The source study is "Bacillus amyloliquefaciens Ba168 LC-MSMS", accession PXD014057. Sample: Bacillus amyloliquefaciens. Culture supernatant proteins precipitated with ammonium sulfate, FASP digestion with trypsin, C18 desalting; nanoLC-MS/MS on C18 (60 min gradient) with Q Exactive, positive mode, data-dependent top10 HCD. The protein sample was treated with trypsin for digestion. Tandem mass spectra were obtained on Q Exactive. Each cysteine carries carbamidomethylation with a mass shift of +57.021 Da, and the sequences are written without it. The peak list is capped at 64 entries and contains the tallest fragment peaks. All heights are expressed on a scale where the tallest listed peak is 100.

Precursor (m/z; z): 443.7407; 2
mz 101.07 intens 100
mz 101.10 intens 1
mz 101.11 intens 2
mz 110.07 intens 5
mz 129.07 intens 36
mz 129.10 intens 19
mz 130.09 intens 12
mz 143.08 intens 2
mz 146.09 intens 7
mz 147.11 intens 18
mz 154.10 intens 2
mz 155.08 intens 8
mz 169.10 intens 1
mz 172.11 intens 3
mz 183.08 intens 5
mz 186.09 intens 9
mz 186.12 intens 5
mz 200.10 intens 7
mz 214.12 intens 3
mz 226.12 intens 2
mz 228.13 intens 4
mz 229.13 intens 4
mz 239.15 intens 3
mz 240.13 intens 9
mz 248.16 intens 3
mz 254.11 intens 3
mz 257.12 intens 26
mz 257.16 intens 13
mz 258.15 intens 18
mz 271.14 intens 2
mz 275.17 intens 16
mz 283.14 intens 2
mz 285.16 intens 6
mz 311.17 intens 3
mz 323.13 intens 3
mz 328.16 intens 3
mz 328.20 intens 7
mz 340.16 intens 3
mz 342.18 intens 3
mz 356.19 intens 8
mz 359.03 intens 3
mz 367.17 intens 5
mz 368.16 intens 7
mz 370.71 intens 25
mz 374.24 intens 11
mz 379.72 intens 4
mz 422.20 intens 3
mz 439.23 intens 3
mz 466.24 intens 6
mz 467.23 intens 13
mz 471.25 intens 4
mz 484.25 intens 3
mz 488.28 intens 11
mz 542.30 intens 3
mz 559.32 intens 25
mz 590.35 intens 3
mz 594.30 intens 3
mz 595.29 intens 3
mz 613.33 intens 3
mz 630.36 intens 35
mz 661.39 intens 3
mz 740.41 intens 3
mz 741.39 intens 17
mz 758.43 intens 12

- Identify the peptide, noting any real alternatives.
  1. GAQAANVQK (high, 99%)

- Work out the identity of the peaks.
  101.07 → a2
129.07 → b2
630.36 → y6
257.12 → b3
559.32 → y5
129.10 → y1-H2O
147.11 → y1
258.15 → y2-NH3
741.39 → y7-NH3
275.17 → y2
257.16 → y2-H2O
130.09 → y1-NH3
488.28 → y4
374.24 → y3
186.09 → int. AN
356.19 → int. AANV
200.10 → int. AQ
285.16 → int. ANV
186.12 → int. NV-CO
228.13 → int. VQ
229.13 → a3
471.25 → y4-NH3
595.29 → b7-NH3
172.11 → int. AQ-CO
342.18 → int. NVQ
214.12 → int. NV
594.30 → b7-H2O
613.33 → y6-NH3
328.16 → b4
542.30 → y5-NH3
101.11 → imm K
271.14 → int. AQA
143.08 → int. AA